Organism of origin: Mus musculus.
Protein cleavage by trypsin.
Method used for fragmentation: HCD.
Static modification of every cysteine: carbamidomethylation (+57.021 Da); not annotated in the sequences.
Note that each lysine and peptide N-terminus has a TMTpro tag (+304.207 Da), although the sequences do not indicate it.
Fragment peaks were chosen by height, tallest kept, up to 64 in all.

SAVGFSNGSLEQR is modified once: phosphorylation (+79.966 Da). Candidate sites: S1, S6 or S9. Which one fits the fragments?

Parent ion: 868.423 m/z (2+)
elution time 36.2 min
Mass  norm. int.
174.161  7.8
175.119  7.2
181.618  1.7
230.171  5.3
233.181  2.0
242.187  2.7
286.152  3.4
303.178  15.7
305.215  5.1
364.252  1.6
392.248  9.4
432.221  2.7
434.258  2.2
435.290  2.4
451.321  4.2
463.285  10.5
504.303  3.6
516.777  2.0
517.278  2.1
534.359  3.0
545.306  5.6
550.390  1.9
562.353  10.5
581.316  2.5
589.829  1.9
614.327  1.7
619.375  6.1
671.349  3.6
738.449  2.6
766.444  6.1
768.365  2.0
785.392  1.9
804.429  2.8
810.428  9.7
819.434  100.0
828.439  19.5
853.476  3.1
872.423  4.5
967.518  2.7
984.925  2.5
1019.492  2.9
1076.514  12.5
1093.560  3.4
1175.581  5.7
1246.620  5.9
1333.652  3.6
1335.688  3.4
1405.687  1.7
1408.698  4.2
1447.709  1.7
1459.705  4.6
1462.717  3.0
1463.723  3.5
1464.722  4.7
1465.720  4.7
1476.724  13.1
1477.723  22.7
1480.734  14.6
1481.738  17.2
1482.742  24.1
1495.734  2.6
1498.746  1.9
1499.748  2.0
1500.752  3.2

The signal assigned to b6 at 853.476 and b7 at 967.518 is compatible with S9 and not with S6. Localization to S9 is in line with b1 at 392.248, b2 at 463.285 and b3 at 562.353; localization to S1 is not. S9 bears the modification, and the peptide is SAVGFSNGS[+79.9663]LEQR.

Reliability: 0.99
Ion assignments:
- 819.43: p-H3PO4^2
- 303.18: y2
- 1076.51: y10-H3PO4
- 562.35: b3
- 463.29: b2
- 392.25: b1
- 175.12: y1
- 766.44: b5
- 619.38: b4
- 1246.62: y12-H3PO4
- 1175.58: y11-H3PO4
- 545.31: y4
- 305.22: cleaved tag
- 872.42: y8-H3PO4
- 671.35: y6-H3PO4
- 286.15: y2-NH3
- 1093.56: b9-H3PO4
- 1335.69: b11-H3PO4
- 853.48: b6
- 534.36: a3
- 1019.49: y9-H3PO4
- 967.52: b7
- 432.22: y3
- 738.45: a5
- 435.29: a2
- 785.39: y7-H3PO4
- 614.33: y5-H3PO4
- 364.25: a1